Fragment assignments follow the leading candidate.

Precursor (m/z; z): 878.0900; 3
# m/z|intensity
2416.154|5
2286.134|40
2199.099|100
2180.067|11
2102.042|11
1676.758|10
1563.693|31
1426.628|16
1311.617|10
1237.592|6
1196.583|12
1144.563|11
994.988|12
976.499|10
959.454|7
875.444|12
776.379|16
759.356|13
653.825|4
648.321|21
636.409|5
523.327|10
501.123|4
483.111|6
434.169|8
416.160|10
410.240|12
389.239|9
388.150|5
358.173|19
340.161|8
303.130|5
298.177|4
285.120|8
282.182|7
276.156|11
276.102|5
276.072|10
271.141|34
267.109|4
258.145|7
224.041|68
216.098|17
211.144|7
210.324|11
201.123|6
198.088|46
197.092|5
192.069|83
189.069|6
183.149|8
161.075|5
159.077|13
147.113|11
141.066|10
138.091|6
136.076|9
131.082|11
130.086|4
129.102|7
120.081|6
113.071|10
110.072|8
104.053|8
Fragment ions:
ion	m/z
y(1)	147.113
y(2)	276.156
y(3)	389.239
y(6)	648.321
y(7)	776.379
y(8)	875.444
y(9)	976.499
y(11)	1196.583
y(12)	1311.617
y(13)	1426.628
y(14)	1563.693
y(15)	1676.758
y(17)++	959.454
y(18)++	994.988
y(19)	2102.042
y(20)	2199.099
y(21)	2286.134
y(23)++	1237.592
b(2)	159.077
b(3)	216.098
b(5)	434.169
y(1)-H2O	129.102
y(1)-NH3	130.086
y(2)-H2O	258.145
y(7)-NH3	759.356
b(2)-H2O	141.066
b(3)-H2O	198.088
b(5)-H2O	416.160
a(2)	131.082
internal GM-CO	161.075
internal PL-CO	183.149
internal GM	189.069
internal TV	201.123
internal PL	211.144
internal GMS	276.102
internal PLA	282.182
internal SPL	298.177
internal QGSD	388.150
internal PLAQ	410.240
internal PLAQI	523.327
internal PLAQIL	636.409
immonium M	104.053
immonium H	110.072
immonium Y	136.076
Suggested sequence: GTGMSPLAQILHDN[Deamidated]GYTVQGSDIEK
Match confidence: 0.99
Elemental formula: C112H178N30O41S
Calculated monoisotopic mass: 2631.2486 Da
Cleavages seen: 19 of 24
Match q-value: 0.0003
Protein: UDP-N-acetylmuramate--L-alanine ligase (murC, P40778)
Protein's organism: Bacillus subtilis
Neutral mass: 2631.248 Da
Residues whose order the peaks leave open: G1-T2, Q9-I10, G15-Y16, G20-D22

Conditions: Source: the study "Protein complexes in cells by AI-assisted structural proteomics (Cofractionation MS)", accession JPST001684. Sample source (organism): Bacillus subtilis subsp. subtilis str. 168. Recorded for this sample: strain: 168. Digestion enzyme: trypsin. The mass spectrometer used for acquisition was Q Exactive.